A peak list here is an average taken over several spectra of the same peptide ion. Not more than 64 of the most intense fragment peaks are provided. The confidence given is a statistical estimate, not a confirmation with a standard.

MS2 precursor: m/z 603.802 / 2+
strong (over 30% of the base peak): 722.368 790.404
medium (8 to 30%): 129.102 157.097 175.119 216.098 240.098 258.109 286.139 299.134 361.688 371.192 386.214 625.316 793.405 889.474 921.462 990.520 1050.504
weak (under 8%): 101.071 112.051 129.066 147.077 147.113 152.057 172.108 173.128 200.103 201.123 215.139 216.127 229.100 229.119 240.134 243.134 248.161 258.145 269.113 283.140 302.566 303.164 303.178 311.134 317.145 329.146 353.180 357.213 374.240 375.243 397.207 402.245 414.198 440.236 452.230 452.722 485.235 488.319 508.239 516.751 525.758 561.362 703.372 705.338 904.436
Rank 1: TN[+0.9840]TVSTAEVGAR
Confidence: 99%
PTMs: deamidation on N2
Formula: C48H83N15O21
Share of listed intensity explained: 15%
From protein: Envelope biogenesis factor ElyC (elyC, P0AB01)
Order taken from the database: T1-N2, T6-E8, G10-A11
What each peak is:
175.119	y1
303.178	y3
402.245	y4
703.372	y7
790.404	y8
889.474	y9
990.520	y10

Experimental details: Organism of origin: Escherichia coli. Fragmentation technique: HCD.